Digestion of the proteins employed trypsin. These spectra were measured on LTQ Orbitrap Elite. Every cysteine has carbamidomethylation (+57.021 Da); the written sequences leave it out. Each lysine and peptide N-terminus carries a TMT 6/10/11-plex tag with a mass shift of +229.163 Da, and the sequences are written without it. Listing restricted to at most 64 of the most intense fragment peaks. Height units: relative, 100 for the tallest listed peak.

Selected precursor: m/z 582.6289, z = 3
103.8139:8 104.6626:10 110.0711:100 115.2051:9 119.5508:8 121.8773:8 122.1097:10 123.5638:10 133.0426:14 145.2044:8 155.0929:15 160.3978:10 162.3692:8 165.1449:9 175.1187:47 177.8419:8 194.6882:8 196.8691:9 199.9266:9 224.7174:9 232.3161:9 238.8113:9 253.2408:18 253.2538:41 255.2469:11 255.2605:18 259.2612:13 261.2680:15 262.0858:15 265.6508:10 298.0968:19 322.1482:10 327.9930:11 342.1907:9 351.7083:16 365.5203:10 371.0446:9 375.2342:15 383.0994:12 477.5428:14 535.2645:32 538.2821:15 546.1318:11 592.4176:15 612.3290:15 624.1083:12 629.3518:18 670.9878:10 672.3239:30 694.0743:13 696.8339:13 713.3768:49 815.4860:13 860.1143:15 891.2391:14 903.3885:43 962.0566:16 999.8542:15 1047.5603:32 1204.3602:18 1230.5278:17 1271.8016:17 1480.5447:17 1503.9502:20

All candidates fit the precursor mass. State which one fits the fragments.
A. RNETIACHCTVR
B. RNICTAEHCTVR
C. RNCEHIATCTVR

Answer: A

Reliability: 0.98
Fragment matches: {"Imm-H": 110.07, "Imm-C(cam)": 133.04, "y1": 175.12, "y3": 375.23, "y4": 535.26, "b3-NH3": 612.33, "b3": 629.35, "y5": 672.32, "b4-NH3": 713.38, "y7": 903.39}